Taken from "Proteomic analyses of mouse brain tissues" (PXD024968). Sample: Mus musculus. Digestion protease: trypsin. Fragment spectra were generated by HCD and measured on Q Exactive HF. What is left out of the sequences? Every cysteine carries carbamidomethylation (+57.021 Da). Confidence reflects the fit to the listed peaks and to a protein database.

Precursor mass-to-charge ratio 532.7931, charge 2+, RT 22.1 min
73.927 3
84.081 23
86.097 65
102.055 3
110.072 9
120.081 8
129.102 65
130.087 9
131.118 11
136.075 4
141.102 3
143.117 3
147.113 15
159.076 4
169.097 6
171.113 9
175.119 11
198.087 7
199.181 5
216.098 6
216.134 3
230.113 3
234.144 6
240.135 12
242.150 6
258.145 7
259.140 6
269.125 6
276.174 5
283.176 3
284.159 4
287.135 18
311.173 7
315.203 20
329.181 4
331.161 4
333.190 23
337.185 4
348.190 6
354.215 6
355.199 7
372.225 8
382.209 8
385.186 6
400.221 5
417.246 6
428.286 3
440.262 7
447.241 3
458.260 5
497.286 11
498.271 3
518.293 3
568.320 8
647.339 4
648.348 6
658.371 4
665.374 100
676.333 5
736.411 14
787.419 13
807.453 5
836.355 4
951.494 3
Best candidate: LGSAAPAGPPAR, 0.90
Modified residues: none; Monoisotopic mass: 1063.5774 Da; Precursor mass error: -5.4 ppm; Intensity explained: 54%; Bonds covered: 9 of 11; Species: Mus musculus; Neutral mass: 1063.572 Da
Fragment ions:
86.097: Imm-L/I
141.102: internal AP-CO
143.117: a2
159.076: internal SA
169.097: internal AP
171.113: b2
175.119: y1
198.087: internal GSA-H2O
216.098: internal GSA
230.113: internal SAA
240.135: b3-H2O
258.145: b3
287.135: internal GSAA
311.173: b4-H2O
329.181: b4
333.190: y7++
372.225: a5
382.209: b5-H2O
400.221: b5
440.262: y4
497.286: y5
568.320: y6
648.348: y7-NH3
665.374: y7
736.411: y8
807.453: y9
951.494: y11